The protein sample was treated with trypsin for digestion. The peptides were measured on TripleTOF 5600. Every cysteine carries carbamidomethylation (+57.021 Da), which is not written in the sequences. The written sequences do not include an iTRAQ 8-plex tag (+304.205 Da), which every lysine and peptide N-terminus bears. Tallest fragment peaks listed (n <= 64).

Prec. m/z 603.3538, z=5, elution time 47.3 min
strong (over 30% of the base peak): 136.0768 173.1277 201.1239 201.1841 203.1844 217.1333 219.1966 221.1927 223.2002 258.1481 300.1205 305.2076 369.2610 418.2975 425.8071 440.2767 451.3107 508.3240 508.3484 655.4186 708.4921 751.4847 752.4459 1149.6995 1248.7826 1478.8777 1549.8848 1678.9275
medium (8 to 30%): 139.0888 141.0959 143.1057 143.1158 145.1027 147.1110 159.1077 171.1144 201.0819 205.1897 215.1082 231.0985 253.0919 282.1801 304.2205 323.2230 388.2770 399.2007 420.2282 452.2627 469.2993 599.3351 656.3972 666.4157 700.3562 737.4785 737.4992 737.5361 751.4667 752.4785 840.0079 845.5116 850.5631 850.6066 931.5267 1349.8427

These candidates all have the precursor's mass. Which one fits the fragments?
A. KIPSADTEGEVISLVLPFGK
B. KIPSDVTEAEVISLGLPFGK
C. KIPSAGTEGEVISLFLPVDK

KIPSDVTEAEVISLGLPFGK, labeled B. b and y ion matches: 8 for A, 14 for B and 5 for C.

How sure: 99%
Peak identities:
| m/z | ion |
|---|---|
| 258.1481 | internal SLG |
| 300.1205 | internal PSD |
| 369.2610 | b1++ |
| 425.8071 | b2++ |
| 451.3107 | y1 |
| 508.3484 | y2 |
| 655.4186 | y3 |
| 666.4157 | b7-H2O++ |
| 737.4992 | b1 |
| 752.4459 | y4 |
| 850.6066 | b2 |
| 1149.6995 | b5 |
| 1248.7826 | b6 |
| 1349.8427 | b7 |
| 1478.8777 | b8 |
| 1549.8848 | b9 |
| 1678.9275 | b10 |